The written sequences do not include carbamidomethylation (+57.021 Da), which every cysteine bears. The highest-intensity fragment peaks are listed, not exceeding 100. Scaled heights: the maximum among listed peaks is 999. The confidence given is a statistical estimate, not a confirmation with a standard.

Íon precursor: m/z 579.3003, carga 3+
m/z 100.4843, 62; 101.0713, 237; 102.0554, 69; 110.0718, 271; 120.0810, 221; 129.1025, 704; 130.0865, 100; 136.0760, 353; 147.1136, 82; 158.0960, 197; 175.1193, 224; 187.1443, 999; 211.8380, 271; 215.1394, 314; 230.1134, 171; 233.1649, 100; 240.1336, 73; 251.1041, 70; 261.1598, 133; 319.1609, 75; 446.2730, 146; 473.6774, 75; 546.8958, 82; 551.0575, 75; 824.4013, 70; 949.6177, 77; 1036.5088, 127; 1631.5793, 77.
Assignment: TLIEKDPDYSQVTAR [90%]
Calculated mass: 1734.8788 Da | Bonds covered: 4 of 14 | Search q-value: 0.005 | Observed mass: 1734.879 Da | Order not shown by the fragments: T1-L2, I3-D6, P7-Q11, V12-A14
Labelled peaks: 187.1443 (a2); 136.0760 (imm Y); 215.1394 (b2); 101.0713 (imm Q); 175.1193 (y1); 446.2730 (y4); 1036.5088 (y9); 102.0554 (imm E)

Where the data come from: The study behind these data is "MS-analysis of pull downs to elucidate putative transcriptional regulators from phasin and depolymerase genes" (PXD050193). This one is from Cupriavidus necator H16. Experimental condition: strain: Re2058/pCB113 (derived from H16); material: promoter pull-down eluate from crude protein extract; medium: mineral salts medium with canola oil and urea; treatment: promoter DNA pull-down. Peptides were generated by digestion with trypsin. Instrument used: Q Exactive HF. Multiply charged fragments may be listed at their singly charged m/z, since the data were charge-deconvoluted.